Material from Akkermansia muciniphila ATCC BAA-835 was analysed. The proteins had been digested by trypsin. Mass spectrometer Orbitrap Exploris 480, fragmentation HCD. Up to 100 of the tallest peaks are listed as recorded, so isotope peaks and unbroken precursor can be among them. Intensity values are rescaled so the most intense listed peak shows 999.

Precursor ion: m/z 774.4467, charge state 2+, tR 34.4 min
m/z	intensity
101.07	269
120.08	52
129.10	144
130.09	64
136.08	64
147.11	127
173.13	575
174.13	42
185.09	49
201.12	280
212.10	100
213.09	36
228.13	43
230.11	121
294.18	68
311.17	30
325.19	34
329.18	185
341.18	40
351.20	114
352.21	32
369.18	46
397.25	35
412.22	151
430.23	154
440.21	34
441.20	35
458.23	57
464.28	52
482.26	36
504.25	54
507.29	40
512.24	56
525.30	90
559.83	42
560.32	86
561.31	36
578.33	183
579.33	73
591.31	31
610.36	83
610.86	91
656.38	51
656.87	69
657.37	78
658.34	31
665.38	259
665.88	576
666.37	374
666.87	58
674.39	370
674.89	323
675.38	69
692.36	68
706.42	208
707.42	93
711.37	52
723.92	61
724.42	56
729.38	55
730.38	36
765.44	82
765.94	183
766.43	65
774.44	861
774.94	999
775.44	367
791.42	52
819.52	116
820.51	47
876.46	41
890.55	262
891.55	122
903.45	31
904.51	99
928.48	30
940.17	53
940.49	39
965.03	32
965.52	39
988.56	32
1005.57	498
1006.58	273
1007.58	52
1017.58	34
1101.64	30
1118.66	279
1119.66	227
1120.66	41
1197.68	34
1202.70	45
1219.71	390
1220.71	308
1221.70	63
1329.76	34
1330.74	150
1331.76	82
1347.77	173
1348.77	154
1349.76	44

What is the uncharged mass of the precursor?
Result 1546.879 Da; calc: (m/z − 1.00728) × 2.

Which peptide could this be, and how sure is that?
  TVQTLDALKNLGFK (99%)

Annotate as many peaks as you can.
101.07: imm(Q), 120.08: imm(F), 129.10: y(1)-H2O, 130.09: y(1)-NH3, 147.11: y(1), 173.13: a(2), 174.13: a(2) 13C, 201.12: b(2), 212.10: QT-H2O internal, 228.13: VQ internal, 230.11: QT internal, 294.18: y(2), 311.17: b(3)-H2O, 329.18: b(3), 351.20: y(3), 352.21: y(3) 13C, 412.22: b(4)-H2O, 430.23: b(4), 458.23: QTLD internal, 464.28: y(4), 525.30: b(5)-H2O, 559.83: y(10)²⁺, 561.31: y(5)-NH3, 578.33: y(5), 579.33: y(5) 13C, 610.36: y(11)²⁺, 610.86: y(11)²⁺ 13C, 658.34: b(6), 665.38: y(12)-H2O²⁺, 665.88: y(12)-NH3²⁺, 666.37: y(12)-NH3²⁺ 13C, 666.87: y(12)-NH3²⁺ 13C2, 674.39: y(12)²⁺, 674.89: y(12)²⁺ 13C, 675.38: y(12)²⁺ 13C2, 706.42: y(6), 707.42: y(6) 13C, 711.37: b(7)-H2O, 723.92: y(13)²⁺, 724.42: y(13)²⁺ 13C, 729.38: b(7), 730.38: b(7) 13C, 765.44: precursor-H2O²⁺, 765.94: precursor-NH3²⁺, 774.44: precursor²⁺, 774.94: precursor²⁺ 13C, 775.44: precursor²⁺ 13C2, 819.52: y(7), 890.55: y(8), 891.55: y(8) 13C, 1005.57: y(9), 1006.58: y(9) 13C, 1007.58: y(9) 13C2, 1101.64: y(10)-NH3, 1118.66: y(10), 1119.66: y(10) 13C, 1120.66: y(10) 13C2, 1197.68: b(11), 1219.71: y(11), 1220.71: y(11) 13C, 1329.76: y(12)-H2O, 1330.74: y(12)-NH3, 1347.77: y(12), 1348.77: y(12) 13C, 1349.76: y(12) 13C2

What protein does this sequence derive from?
DNA-directed RNA polymerase subunit beta' (rpoC, B2UQY1), residues 628 to 641.